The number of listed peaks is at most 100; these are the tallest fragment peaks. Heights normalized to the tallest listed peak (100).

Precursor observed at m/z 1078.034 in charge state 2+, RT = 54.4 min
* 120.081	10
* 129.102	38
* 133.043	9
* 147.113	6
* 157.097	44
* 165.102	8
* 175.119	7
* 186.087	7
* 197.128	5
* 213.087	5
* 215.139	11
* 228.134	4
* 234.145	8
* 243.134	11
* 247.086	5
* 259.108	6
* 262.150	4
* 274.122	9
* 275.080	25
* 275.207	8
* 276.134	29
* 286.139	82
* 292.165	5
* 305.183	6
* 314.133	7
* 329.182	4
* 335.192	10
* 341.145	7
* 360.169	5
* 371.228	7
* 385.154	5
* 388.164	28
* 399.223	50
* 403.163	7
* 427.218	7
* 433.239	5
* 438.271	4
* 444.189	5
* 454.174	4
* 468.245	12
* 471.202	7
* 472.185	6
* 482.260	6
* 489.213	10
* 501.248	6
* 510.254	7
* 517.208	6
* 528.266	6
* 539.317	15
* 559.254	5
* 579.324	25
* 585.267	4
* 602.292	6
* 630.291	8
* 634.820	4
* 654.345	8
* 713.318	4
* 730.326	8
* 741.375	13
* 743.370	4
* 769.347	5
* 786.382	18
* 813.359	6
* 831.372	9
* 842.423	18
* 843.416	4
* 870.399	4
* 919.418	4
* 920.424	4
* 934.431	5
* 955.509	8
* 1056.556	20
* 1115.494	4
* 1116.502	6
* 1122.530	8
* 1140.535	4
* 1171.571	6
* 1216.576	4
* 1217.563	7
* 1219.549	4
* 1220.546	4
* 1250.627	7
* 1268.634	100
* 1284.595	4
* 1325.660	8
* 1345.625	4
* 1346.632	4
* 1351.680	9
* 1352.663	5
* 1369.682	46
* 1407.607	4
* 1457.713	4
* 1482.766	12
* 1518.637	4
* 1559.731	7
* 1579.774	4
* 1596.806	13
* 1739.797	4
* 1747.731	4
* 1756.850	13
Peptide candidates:
- (+43.01)-LEIC(+57.02)NLTPDTLTSDTYKK [0.99]
Molecular formula: C92H151N23O34S | Theoretical neutral mass: 2154.0515 Da | Organism: Homo sapiens | Neutral mass: 2154.053 Da
Ions assigned: a1 = 129.10 | C(cam) immonium = 133.04 | y1 = 147.11 | b1 = 157.10 | int LT-H2O = 197.13 | int PD = 213.09 | int LT = 215.14 | int NL = 228.13 | int EI = 243.13 | int C(+57.02)N-CO = 247.09 | int IC(+57.02) = 274.12 | int C(+57.02)N = 275.08 | y2 = 275.21 | b2 = 286.14 | int YK = 292.17 | int TPD = 314.13 | int NLT = 329.18 | a3 = 371.23 | int EIC(+57.02)-H2O = 385.15 | int IC(+57.02)N = 388.16 | b3 = 399.22 | int EIC(+57.02) = 403.16 | int LTPD = 427.22 | y3 = 438.27 | int C(+57.02)NLT = 489.21 | int IC(+57.02)NL = 501.25 | int EIC(+57.02)N = 517.21 | int PDTLT = 528.27 | y4 = 539.32 | b4 = 559.25 | y11++ = 634.82 | y5 = 654.35 | y6 = 741.38 | b6-NH3 = 769.35 | b6 = 786.38 | y7 = 842.42 | b7-NH3 = 870.40 | y8 = 955.51 | y9 = 1056.56 | y10 = 1171.57 | y11-H2O = 1250.63 | y11 = 1268.63 | y12-H2O = 1351.68 | y12-NH3 = 1352.66 | y12 = 1369.68 | y13 = 1482.77 | y14-NH3 = 1579.77 | y14 = 1596.81 | y15 = 1756.85

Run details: The sample derives from Homo sapiens. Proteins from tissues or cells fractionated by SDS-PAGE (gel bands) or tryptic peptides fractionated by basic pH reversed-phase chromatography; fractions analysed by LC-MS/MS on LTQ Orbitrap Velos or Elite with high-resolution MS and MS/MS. Sample details: clinical group: histologically normal; time: fetal; material: testis; extract: basic reversed-phase peptide fractionation; method: basic reversed-phase fractionation, LTQ Orbitrap Elite; fraction: 09. The peptides come from proteins digested with trypsin. Dissociation method: HCD.